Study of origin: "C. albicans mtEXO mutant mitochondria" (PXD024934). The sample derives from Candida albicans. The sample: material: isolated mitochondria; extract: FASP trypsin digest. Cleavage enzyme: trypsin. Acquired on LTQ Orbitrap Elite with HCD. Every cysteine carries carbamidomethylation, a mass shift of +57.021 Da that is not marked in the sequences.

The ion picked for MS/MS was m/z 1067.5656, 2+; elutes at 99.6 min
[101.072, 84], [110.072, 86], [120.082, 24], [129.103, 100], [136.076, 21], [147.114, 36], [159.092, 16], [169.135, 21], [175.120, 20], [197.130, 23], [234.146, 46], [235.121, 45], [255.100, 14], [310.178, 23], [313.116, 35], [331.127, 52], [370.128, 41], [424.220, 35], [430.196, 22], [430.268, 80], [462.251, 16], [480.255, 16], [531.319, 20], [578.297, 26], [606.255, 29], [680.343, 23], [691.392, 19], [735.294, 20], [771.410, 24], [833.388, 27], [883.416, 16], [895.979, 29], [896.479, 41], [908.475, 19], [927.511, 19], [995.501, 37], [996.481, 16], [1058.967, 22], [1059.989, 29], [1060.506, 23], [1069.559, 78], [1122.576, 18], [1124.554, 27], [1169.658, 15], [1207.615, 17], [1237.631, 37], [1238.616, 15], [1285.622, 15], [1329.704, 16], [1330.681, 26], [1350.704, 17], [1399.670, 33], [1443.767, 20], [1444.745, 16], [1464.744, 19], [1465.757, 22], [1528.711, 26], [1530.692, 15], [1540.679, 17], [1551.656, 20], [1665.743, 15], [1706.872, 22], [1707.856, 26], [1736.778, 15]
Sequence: TLEPHINGPFTPDLATPVSK
Estimated probability: 90%
PTMs: none
Elemental formula: C97H152N24O30
Calculated monoisotopic mass: 2133.1106 Da
Bond coverage: 9 of 19
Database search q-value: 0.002
Protein match: Aconitate hydratase, mitochondrial (ACO1, P82611)
Cleavage: one end was not made by the enzyme
Stretches of unproven order: T1-E3, P4-H5, G8-T11, P12-A15, P17-V18
Annotation: imm(H) (110.07), imm(F) (120.08), y1-H2O (129.10), y1 (147.11), b2-H2O (197.13), y2 (234.15), y4 (430.27), int(PHIN) (462.25), y5 (531.32), b5 (578.30), y17++ (895.98), y17++ isotope (896.48), y9 (927.51), b11 (1207.62), y13 (1329.70), y14 (1443.77)